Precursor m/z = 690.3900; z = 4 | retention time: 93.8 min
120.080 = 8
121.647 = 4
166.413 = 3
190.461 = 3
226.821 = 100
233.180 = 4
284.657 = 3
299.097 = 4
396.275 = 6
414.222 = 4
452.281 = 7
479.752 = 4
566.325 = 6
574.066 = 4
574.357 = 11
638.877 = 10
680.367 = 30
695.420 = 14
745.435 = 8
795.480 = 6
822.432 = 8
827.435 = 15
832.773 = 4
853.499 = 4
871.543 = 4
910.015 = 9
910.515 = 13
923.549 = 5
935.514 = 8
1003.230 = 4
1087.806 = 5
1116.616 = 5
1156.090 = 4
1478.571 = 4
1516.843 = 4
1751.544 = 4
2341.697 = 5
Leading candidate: (tmtpro)-FNNFINDSLLEGAIDALK(tmtpro)R, very high, 99%
Modifications: a TMTpro tag on the N-terminus and a TMTpro tag on K18 | Precursor error: -0.1 ppm | Intensity explained: 40% | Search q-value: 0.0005
Ions assigned:
m/z 396.275: y_4^2
m/z 574.357: y_8^2
m/z 638.877: y_9^2
m/z 695.420: y_10^2
m/z 795.480: y_12^2
m/z 910.015: y_14^2
m/z 452.281: b_1
m/z 566.325: b_2
m/z 680.367: b_3
m/z 827.435: b_4
m/z 120.080: immonium F
m/z 910.515: y_14^2+i

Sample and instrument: The peptides come from proteins digested with trypsin. Instrument: Orbitrap Fusion Lumos.